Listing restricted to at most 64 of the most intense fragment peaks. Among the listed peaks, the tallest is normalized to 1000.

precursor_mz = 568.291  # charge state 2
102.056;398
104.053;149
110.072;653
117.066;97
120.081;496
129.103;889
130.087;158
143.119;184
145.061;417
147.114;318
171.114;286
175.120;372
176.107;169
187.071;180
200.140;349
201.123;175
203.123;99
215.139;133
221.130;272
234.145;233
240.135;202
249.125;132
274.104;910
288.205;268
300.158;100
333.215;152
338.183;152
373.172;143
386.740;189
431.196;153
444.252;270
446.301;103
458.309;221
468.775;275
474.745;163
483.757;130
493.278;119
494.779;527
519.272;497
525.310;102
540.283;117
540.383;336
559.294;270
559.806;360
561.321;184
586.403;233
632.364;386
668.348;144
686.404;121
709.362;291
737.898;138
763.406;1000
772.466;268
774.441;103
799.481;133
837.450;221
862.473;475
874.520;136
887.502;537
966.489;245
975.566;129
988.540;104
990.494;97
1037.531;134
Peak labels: 763.41 y7, 274.10 b3, 129.10 y1-18, 862.47 y8, 145.06 b2, 102.06 immonium E, 632.36 y6, 147.11 y1, 234.15 y2, 561.32 y5, 130.09 y1-17, 431.20 internal-EVMA, 333.22 y3, 104.05 immonium M, 373.17 b4, 446.30 y4, 300.16 internal-ADL, 117.07 a2
Best match: SGEVMADLVSK, probability 99%
Theoretical neutral mass: 1134.5591 Da | Matched intensity: 37% | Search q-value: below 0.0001 | Neutral mass: 1134.567 Da | Order not shown by the fragments: S1-G2

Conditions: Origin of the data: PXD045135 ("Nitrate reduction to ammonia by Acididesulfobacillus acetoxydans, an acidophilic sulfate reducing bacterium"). The sample under study is from Acididesulfobacillus acetoxydans. Sample conditions: strain: DSM 29876; material: cells; medium: anoxic basal medium with glycerol and yeast extract; time: mid-exponential phase; treatment: nitrate as electron acceptor (20 mM nitrate). For digestion, trypsin was used. Instrument used: Orbitrap Exploris 480. Fragmentation used: HCD.